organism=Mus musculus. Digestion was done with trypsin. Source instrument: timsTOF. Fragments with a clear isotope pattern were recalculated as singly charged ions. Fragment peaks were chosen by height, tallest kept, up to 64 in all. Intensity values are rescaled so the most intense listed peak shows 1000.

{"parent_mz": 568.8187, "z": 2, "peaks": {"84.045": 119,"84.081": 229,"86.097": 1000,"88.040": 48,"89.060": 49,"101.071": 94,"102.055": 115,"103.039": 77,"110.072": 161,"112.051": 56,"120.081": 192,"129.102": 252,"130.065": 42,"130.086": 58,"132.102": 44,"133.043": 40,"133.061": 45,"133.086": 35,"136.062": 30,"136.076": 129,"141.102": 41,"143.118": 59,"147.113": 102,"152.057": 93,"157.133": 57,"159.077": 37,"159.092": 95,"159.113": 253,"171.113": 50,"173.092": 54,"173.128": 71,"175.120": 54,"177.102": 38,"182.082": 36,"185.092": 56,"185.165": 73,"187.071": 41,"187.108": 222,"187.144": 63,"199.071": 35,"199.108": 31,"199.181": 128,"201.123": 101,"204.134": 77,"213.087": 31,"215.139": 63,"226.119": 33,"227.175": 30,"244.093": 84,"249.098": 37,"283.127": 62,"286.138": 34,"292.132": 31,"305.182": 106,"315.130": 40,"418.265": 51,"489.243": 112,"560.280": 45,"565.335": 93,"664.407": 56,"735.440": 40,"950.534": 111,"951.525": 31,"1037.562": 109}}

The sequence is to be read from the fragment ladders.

Precursor (2+) at m/z 568.8187: neutral mass 1135.623 Da.

Here is the y series, read from the C-terminus and starting from water plus a proton (19.018):
y1 147.113: +128.095 = K
y2 204.134: +57.021 = G
y3 305.182: +101.048 = T
y4 418.265: +113.083 = L/I
y5 565.335: +147.070 = F
y6 664.407: +99.072 = V
y7 735.440: +71.033 = A
y ion 950.534: +215.094 = a gap consistent with N + T, or Q + S
y ion 1037.562: +87.028 = S
Subtract the last y ion from the whole peptide (MH+): 99.07 = V

Sequence with mass gaps: VS[215.094 Da]AVFLTGK. L stands for leucine or isoleucine, which have the same mass.

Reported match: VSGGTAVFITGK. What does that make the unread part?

215.094: GGT, 215.091 by calculation
The whole peptide comes to 1135.624 Da, against 1135.623 measured.

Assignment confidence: high
Fragment annotation:
84.081  K-NH3 immonium
86.097  L/I immonium
120.081  F immonium
129.102  y1-H2O
130.086  y1-NH3
143.118  AV-CO internal
147.113  y1
159.077  GT internal
159.113  a2
171.113  AV internal
173.092  TA internal
187.108  b2
187.144  IT-CO internal
204.134  y2
215.139  IT internal
226.119  b3-H2O
305.182  y3
418.265  y4
565.335  y5
664.407  y6
735.440  y7
950.534  y10
1037.562  y11